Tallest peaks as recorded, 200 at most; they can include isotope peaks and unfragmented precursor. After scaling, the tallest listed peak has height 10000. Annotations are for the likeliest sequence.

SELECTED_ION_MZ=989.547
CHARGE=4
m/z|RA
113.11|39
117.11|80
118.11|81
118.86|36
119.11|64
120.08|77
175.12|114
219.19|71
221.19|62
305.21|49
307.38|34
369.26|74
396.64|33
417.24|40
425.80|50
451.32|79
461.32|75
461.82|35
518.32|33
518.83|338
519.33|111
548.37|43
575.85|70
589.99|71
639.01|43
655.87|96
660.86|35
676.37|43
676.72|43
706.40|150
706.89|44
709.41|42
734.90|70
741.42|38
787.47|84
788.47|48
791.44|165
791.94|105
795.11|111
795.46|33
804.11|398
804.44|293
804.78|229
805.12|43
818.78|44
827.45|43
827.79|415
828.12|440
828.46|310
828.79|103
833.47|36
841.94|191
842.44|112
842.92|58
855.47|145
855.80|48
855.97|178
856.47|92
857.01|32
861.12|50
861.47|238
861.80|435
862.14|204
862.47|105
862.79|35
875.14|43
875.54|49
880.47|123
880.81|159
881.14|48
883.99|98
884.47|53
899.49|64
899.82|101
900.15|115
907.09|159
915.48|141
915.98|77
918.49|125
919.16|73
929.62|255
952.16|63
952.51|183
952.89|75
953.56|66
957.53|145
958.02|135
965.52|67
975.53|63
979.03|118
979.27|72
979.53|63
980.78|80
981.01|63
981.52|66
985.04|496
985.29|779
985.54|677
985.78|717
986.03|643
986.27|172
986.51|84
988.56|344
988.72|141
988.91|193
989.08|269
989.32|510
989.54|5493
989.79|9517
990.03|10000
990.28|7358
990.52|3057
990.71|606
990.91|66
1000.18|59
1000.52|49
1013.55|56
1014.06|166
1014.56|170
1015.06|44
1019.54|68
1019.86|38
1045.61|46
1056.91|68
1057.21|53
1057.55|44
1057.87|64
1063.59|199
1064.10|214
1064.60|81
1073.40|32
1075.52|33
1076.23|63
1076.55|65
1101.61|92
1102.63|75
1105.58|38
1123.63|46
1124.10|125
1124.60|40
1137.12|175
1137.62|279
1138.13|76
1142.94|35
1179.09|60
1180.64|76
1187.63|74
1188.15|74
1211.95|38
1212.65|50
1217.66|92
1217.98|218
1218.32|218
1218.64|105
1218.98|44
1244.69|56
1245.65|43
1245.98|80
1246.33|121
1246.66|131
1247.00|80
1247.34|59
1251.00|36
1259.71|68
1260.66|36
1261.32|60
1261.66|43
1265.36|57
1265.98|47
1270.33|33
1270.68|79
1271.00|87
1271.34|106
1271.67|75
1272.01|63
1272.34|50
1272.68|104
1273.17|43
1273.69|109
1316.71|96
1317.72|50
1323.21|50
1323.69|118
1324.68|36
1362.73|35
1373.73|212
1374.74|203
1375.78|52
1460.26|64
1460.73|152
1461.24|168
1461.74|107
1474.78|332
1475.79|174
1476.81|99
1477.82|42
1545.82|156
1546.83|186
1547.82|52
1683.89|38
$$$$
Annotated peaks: 175.12 y1 +R; 417.24 y3 +LE; 787.47 y7; 1101.61 y11; 1259.71 y13 +GT; 1316.71 y14 +G; 1373.73 y15 +G; 1474.78 y16 +T; 1545.82 y17 +A; 841.94 y18++ +H; 915.48 y19++ +F; 1187.63 y24++; 1323.21 y27++ +TGL; 1460.26 y29++ +NC(cam); 369.26 b1++ +(itraq8)-K(itraq8); 425.80 b2++ +L; 461.32 b3++ +A; 518.83 b4++ +D; 575.85 b5++ +N; 655.87 b6++ +C(cam); 706.40 b7++ +T; 734.90 b8++ +G; 791.44 b9++ +L; 855.47 b10++ +Q; 883.99 b11++ +G; 957.53 b12++ +F; 1014.06 b13++ +L; 1063.59 b14++ +V; 1137.12 b15++ +F; 804.11 b16+++ +H; 827.79 b17+++ +A; 861.47 b18+++ +T; 880.47 b19+++ +G; 899.49 b20+++ +G; 918.49 b21+++ +G; 952.16 b22+++ +T; 1000.18 b24+++ +GS; 1056.91 b26+++ +GL; 1179.09 y24-NH3++; 985.04 precursor-H2O++++; 985.29 precursor-NH3++++; 989.54 precursor++++; 305.21 whole tag; 113.11 tag reporter; 117.11 tag reporter; 118.11 tag reporter; 119.11 tag reporter; 461.82 b3++ isotope; 519.33 b4++ isotope; 706.89 b7++ isotope; 788.47 y7 isotope; 791.94 b9++ isotope; 804.44 b16+++ isotope; 804.78 b16+++ 2nd isotope; 828.12 b17+++ isotope; 828.46 b17+++ 2nd isotope; 828.79 b17+++ 3rd isotope; 842.44 y18++ isotope; 855.97 b10++ isotope; 856.47 b10++ 2nd isotope; 861.80 b18+++ isotope; 862.14 b18+++ 2nd isotope; 862.47 b18+++ 3rd isotope; 880.81 b19+++ isotope; 881.14 b19+++ 2nd isotope; 899.82 b20+++ isotope; 900.15 b20+++ 2nd isotope; 915.98 y19++ isotope; 985.54 precursor-NH3++++ isotope; 989.79 precursor++++ isotope; 990.03 precursor++++ 2nd isotope; 990.28 precursor++++ 3rd isotope; 1000.52 b24+++ isotope; 1014.56 b13++ isotope; 1015.06 b13++ 2nd isotope; 1064.10 b14++ isotope; 1064.60 b14++ 2nd isotope; 1102.63 y11 isotope; 1137.62 b15++ isotope; 1138.13 b15++ 2nd isotope; 1317.72 y14 isotope; 1374.74 y15 isotope; 1475.79 y16 isotope; 1546.83 y17 isotope; 1547.82 y17 2nd isotope
Putative peptide: (itraq8)-K(itraq8)LADNC(cam)TGLQGFLVFHATGGGTGSGLGSLLLER
Est. probability: 0.90
Modifications: an iTRAQ 8-plex tag on the N-terminus, an iTRAQ 8-plex tag on K1 and carbamidomethylation on C6
Chemical formula: C160[13C]14H284N48[15N]2O52S
Theoretical neutral mass: 3954.1247 Da
Matched intensity: 76%
Backbone bonds with an ion: 26 of 32
Stretches of unproven order: G23-S24, G25-L26, G27-L30, L31-E32

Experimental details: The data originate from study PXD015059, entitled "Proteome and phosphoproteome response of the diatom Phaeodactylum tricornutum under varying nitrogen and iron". Species: Phaeodactylum tricornutum. The sample: material: cells. Enzyme: trypsin. Data acquired on LTQ Orbitrap Velos.